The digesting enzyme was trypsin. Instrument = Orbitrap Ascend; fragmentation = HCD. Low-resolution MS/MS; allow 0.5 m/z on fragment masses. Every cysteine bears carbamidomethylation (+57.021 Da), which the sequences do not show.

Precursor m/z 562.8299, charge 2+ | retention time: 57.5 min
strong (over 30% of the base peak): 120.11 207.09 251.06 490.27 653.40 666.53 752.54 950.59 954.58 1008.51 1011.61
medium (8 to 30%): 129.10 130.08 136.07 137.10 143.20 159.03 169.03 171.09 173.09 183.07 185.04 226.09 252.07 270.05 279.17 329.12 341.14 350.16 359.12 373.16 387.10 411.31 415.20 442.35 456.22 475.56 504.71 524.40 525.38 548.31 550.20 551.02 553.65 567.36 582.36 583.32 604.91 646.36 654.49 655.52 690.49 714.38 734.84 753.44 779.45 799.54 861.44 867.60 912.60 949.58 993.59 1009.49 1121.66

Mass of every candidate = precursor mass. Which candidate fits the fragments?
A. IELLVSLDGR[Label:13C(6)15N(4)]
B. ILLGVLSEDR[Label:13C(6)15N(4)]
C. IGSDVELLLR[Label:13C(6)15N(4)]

C
Totals of matched b and y ions: 5 for A, 2 for B and 11 for C.

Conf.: firm
Ion assignments:
185.04 y(1)
411.31 y(3)
524.40 y(4)
653.40 y(5)
752.54 y(6)
867.60 y(7)
954.58 y(8)
1011.61 y(9)
171.09 b(2)
373.16 b(4)
714.38 b(7)
993.59 y(9)-H2O
143.20 a(2)
912.60 a(9)
654.49 y(5) M+1
753.44 y(6) M+1